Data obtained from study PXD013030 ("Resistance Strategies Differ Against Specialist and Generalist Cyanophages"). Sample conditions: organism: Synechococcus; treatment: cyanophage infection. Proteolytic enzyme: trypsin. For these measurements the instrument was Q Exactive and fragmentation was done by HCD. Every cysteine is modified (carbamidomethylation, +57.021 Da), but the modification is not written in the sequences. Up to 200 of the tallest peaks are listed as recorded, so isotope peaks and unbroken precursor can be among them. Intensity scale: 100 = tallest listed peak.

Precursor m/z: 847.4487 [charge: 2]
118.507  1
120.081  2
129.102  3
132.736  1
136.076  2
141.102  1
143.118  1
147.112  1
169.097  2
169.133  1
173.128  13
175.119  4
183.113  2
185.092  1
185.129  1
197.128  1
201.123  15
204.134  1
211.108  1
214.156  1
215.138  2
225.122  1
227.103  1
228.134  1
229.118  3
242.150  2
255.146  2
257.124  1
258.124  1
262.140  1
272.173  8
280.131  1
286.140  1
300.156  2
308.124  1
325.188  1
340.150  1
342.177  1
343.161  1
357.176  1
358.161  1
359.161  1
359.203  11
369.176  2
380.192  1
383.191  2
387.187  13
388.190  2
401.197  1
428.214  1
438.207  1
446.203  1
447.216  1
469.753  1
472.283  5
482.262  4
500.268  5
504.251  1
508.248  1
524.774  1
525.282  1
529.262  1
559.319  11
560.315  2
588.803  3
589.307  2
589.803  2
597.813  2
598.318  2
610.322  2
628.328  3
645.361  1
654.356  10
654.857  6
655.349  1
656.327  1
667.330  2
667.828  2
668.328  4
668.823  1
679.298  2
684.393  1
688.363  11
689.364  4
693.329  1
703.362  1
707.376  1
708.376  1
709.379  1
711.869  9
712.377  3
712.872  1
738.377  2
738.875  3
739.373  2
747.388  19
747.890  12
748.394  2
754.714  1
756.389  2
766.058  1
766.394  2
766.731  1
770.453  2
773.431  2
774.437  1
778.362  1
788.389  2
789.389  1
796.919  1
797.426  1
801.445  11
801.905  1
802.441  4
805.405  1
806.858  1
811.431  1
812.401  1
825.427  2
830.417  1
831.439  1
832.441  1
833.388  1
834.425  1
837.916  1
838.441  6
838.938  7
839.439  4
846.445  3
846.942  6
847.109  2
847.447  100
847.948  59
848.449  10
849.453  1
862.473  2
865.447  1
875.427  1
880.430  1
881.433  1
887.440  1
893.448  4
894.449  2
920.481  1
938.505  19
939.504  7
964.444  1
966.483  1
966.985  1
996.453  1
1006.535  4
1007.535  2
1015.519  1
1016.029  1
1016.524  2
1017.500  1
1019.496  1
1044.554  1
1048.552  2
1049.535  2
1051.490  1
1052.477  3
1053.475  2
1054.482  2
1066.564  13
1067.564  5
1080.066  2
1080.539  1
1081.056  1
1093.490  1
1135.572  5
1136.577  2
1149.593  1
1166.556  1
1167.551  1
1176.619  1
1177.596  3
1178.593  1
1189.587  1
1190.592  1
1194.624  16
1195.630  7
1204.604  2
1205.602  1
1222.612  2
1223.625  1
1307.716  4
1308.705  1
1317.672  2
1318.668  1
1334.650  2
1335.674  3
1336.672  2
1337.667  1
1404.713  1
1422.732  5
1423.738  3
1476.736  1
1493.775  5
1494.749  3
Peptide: TVADIQQHLESLSPR
Assignment confidence: confident, 99%
Also possible: none
Modified residues: none
Theoretical neutral mass: 1692.8795 Da
Bond coverage: 13 of 14
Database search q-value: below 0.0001
Stretches of unproven order: A3-D4
Explained peaks: 173.128 a2, 175.119 y1, 183.113 b2-H2O, 185.092 int. SP, 201.123 b2, 214.156 int. IQ-CO, 229.118 int. DI, 242.150 int. IQ, 255.146 y2-NH3, 257.124 int. QQ, 272.173 y2, 286.140 int. VAD, 300.156 int. ADI, 342.177 y3-NH3, 357.176 int. DIQ, 359.203 y3, 369.176 b4-H2O, 380.192 int. HLE, 387.187 b4, 388.190 b4 M+1, 428.214 int. ADIQ, 469.753 y8^2, 472.283 y4, 482.262 b5-H2O, 500.268 b5, 508.248 int. QHLE, 524.774 y9-H2O^2, 559.319 y5, 588.803 y10-H2O^2, 589.307 y10-H2O^2 M+1, 589.803 y10-H2O^2 M+2, 597.813 y10^2, 598.318 y10^2 M+1, 610.322 b6-H2O, 628.328 b6, 654.356 y11^2, 654.857 y11^2 M+1, 688.363 y6, 689.364 y6 M+1, 711.869 b13^2, 712.377 b13^2 M+1, 738.377 b7-H2O, 738.875 y13-NH3^2, 739.373 y13-NH3^2 M+1, 747.388 y13^2, 747.890 y13^2 M+1, 748.394 y13^2 M+2, 756.389 b7, 796.919 y14^2, 797.426 y14^2 M+1, 801.445 y7, 838.441 precursor-H2O^2, 838.938 precursor-NH3^2, 839.439 precursor-NH3^2 M+1, 847.447 precursor^2, 847.948 precursor^2 M+1, 848.449 precursor^2 M+2, 865.447 a8, 875.427 b8-H2O, 893.448 b8, 894.449 b8 M+1, 938.505 y8, 939.504 y8 M+1, 1006.535 b9, 1007.535 b9 M+1, 1048.552 y9-H2O, 1049.535 y9-NH3, 1066.564 y9, 1067.564 y9 M+1, 1135.572 b10, 1136.577 b10 M+1, 1176.619 y10-H2O, 1177.596 y10-NH3, 1178.593 y10-NH3 M+1, 1194.624 y10, 1195.630 y10 M+1, 1204.604 b11-H2O, 1205.602 b11-H2O M+1, 1222.612 b11, 1223.625 b11 M+1, 1307.716 y11, 1317.672 b12-H2O, 1318.668 b12-H2O M+1, 1335.674 b12, 1336.672 b12 M+1, 1337.667 b12 M+2, 1404.713 b13-H2O, 1422.732 b13, 1423.738 b13 M+1, 1476.736 y13-NH3, 1493.775 y13